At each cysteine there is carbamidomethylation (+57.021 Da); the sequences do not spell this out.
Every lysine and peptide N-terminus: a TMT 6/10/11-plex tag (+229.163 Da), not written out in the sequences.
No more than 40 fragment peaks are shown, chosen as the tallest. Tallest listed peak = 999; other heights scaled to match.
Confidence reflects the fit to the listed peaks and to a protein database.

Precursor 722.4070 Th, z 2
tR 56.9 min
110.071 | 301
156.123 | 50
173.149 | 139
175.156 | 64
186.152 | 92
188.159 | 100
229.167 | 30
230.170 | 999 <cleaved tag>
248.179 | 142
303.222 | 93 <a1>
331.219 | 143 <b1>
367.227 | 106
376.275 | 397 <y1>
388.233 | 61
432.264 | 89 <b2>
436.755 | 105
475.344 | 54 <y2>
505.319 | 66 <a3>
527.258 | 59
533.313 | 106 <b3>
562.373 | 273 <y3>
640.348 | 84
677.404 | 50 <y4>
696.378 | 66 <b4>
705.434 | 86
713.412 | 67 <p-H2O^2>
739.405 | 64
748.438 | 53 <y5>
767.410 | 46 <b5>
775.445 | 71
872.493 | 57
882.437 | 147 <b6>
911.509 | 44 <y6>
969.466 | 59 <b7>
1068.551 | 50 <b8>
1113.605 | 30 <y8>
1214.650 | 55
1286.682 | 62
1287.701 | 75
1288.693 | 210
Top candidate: TTTYADSVK
Assignment confidence: almost certain, 99%
Could also be: n/a
Modified residues: only the fixed ones
Calculated monoisotopic mass: 1442.8023 Da
Share of listed intensity explained: 58%
Bonds covered: 8 of 8
Termini: one end was not made by the enzyme

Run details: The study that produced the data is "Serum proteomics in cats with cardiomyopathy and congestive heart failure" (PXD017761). Sampled organism(s): Felis catus. Sample details: material: serum. Proteolysis was carried out with trypsin. Recorded on Q Exactive.